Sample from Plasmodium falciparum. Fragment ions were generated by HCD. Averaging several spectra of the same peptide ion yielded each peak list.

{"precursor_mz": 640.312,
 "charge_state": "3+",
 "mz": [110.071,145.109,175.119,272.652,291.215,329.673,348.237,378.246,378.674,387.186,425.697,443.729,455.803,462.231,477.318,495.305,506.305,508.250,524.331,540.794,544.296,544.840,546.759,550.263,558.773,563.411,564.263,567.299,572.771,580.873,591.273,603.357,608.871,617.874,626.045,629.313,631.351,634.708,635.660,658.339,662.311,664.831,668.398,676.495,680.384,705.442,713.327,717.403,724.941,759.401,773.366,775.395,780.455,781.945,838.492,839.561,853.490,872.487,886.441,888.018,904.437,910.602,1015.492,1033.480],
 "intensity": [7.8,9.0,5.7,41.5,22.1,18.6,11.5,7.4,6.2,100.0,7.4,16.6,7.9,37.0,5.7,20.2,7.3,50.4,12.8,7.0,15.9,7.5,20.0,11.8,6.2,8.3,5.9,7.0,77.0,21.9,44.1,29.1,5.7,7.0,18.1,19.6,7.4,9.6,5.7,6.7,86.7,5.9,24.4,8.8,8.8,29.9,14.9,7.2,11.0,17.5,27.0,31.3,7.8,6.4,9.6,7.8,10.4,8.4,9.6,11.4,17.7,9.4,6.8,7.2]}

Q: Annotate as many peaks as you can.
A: 175.12 y1 +R | 462.23 y4 +SAE | 591.27 y5 +E | 662.31 y6 +A | 775.40 y7 +L | 904.44 y8 +E | 1033.48 y9 +E | 544.30 b3 +[iTRAQ4plex]-RQD | 272.65 b3²⁺ | 658.34 b4 +N | 329.67 b4²⁺ | 773.37 b5 +D | 387.19 b5²⁺ | 886.44 b6 +L | 443.73 b6²⁺ | 1015.49 b7 +E | 508.25 b7²⁺ | 572.77 b8²⁺ +E | 629.31 b9²⁺ +L | 664.83 b10²⁺ +A | 378.67 b5-NH3²⁺ | 564.26 b8-NH3²⁺ | 145.11 whole tag

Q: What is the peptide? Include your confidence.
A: [iTRAQ4plex]-RQDNDLEELAESAER - near certain

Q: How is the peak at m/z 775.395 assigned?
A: Ion y7 is the peak at m/z 775.395: the last 7 residues (LAESAER), charge 1+.

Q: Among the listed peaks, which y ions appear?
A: y1, y4, y5, y6, y7, y8 and y9.

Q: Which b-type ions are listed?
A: b3, b4, b5, b6, b7, b8, b9 and b10.